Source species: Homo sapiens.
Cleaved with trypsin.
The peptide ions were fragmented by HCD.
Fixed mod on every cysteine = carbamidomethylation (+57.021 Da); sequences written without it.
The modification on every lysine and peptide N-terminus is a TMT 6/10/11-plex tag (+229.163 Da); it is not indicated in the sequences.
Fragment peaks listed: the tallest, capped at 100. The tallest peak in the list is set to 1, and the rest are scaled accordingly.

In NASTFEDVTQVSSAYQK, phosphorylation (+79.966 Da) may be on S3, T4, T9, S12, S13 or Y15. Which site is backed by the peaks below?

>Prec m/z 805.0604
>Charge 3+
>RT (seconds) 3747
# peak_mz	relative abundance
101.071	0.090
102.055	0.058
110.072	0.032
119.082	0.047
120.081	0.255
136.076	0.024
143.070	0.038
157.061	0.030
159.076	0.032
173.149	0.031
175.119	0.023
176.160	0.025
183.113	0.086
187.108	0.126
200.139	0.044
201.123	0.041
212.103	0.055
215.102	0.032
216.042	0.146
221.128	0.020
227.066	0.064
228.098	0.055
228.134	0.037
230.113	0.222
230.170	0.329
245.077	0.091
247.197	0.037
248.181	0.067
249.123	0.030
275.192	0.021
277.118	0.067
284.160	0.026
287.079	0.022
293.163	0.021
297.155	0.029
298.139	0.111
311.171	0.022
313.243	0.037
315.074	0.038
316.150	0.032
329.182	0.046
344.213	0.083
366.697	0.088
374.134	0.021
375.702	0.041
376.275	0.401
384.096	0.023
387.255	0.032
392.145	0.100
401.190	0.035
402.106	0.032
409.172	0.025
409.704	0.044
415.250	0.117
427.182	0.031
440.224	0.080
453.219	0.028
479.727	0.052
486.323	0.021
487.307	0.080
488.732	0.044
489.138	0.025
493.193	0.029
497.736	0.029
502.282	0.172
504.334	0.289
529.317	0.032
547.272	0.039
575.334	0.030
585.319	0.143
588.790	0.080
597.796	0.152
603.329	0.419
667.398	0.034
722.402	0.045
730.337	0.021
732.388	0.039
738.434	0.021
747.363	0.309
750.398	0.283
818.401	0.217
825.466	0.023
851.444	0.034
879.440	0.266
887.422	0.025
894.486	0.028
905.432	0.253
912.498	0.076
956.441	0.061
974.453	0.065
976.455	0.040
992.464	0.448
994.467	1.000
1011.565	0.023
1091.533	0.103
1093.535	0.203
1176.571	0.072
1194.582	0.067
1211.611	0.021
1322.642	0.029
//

A fit to y4^2 at 409.704, y3 at 747.363 and y4 at 818.401 is obtained with Y15 and not with S13. y3 at 747.363, y4 at 818.401 and y5 at 905.432 will fit Y15 but will not fit S12. The ions y3 at 747.363, y5 at 905.432 and y6 at 992.464 fit Y15 and not T9. The peptide is NASTFEDVTQVSSAY[Phospho]QK, with the modification on Y15.

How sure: near certain, 99%
Fragment assignments: 101.071 [imm(Q)], 102.055 [imm(E)], 120.081 [imm(F)], 136.076 [imm(Y)], 159.076 [internal AS], 183.113 [internal VT-H2O], 187.108 [internal VS], 200.139 [internal QV-CO], 201.123 [internal VT], 212.103 [internal TQ-H2O], 215.102 [internal DV], 216.042 [imm(Y(ph))], 221.128 [internal TF-CO], 227.066 [internal ED-H2O], 228.134 [internal QV], 230.113 [internal TQ], 230.170 [cleaved tag], 245.077 [internal ED], 249.123 [internal TF], 277.118 [internal FE], 287.079 [internal AY[Phospho]-CO], 298.139 [internal DVT-H2O], 311.171 [internal VTQ-H2O], 315.074 [internal AY[Phospho]], 316.150 [internal DVT], 329.182 [internal VTQ], 344.213 [b1], 374.134 [internal FED-H2O], 376.275 [y1], 384.096 [internal SAY[Phospho]-H2O], 387.255 [a2], 392.145 [internal FED], 401.190 [y4-NH3^2], 402.106 [internal SAY[Phospho]], 409.704 [y4^2], 415.250 [b2], 453.219 [y5^2], 486.323 [y2-H2O], 487.307 [y2-NH3], 489.138 [internal SSAY[Phospho]], 493.193 [internal TFED], 502.282 [b3], 504.334 [y2], 575.334 [a4], 585.319 [b4-H2O], 603.329 [b4], 722.402 [a5], 730.337 [y3-NH3], 732.388 [b5-H2O], 747.363 [y3], 750.398 [b5], 818.401 [y4], 851.444 [a6], 879.440 [b6], 887.422 [y5-H2O], 905.432 [y5], 956.441 [y14^2], 974.453 [y6-H2O], 976.455 [b7-H2O], 992.464 [y6], 994.467 [b7], 1091.533 [y7], 1093.535 [b8], 1176.571 [b9-H2O], 1194.582 [b9], 1322.642 [b10]